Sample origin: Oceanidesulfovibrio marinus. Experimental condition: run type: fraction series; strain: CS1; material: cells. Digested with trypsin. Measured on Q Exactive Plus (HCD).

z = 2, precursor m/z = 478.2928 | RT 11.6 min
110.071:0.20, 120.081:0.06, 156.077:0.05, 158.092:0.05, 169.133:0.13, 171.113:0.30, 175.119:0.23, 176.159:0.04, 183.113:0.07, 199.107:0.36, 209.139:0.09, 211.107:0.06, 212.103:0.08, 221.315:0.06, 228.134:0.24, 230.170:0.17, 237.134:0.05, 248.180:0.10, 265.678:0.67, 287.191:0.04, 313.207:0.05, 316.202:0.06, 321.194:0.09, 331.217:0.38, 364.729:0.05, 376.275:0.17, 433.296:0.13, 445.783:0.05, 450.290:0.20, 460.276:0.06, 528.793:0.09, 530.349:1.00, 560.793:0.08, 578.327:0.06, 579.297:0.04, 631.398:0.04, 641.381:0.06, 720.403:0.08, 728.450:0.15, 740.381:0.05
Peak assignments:
211.107 → b2-NH3
228.134 → b2
230.170 → cleaved tag
316.202 → y4++
364.729 → y5++
376.275 → y1
433.296 → y2
530.349 → y3
631.398 → y4
728.450 → y5
Top candidate: INPTPGK(tmt)
Confidence in the match: 99%
Runners-up: -
Formula: C40[13C]4H75N10[15N]O12
Observed mass: 954.571 Da